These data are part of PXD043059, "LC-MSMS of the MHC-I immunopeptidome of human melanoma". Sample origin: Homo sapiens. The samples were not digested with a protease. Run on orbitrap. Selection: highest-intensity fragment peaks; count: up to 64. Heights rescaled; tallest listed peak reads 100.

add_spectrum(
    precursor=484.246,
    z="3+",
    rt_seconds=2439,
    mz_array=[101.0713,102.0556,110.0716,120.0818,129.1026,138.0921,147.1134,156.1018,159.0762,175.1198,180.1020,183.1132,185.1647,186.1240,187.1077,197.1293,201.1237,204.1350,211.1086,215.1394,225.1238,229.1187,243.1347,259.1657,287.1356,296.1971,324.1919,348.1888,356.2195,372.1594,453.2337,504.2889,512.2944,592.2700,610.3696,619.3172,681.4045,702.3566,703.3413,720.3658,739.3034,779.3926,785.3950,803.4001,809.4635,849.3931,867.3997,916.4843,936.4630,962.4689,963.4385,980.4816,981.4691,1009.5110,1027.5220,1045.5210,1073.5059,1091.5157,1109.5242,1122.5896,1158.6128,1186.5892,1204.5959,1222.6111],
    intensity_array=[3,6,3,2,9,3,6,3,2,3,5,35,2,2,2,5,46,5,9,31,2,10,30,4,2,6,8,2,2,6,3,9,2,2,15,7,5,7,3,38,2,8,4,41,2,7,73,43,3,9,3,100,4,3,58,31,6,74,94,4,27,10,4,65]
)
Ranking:
1. EVIEIM(ox)TDRGSGK - secure, 99%
PTMs: oxidation on M6 | Intensity explained: 76% | Cleavages seen: 10 of 12 | Order not fixed by the main ion series: E1-V2, G10-S11
Assignments:
mz,ion
980.4816,y9
1109.5242,y10
1091.5157,y10-H2O
867.3997,y8
1222.6111,y11
201.1237,a2
916.4843,y9-CH4SO
803.4001,y8-CH4SO
720.3658,y7
215.1394,internal IE-CO
243.1347,internal IE
1158.6128,y11-CH4SO
229.1187,b2
504.2889,y5
129.1026,y1-H2O
211.1086,b2-H2O
962.4689,y9-H2O
324.1919,b3-H2O
702.3566,y7-H2O
619.3172,y6
849.3931,y8-H2O
102.0556,a1
147.1134,y1
204.1350,y2
1204.5959,y11-H2O
703.3413,y7-NH3
453.2337,b4-H2O
225.1238,internal IE-H2O
187.1077,y2-NH3
356.2195,internal IEI
348.1888,y4
186.1240,y2-H2O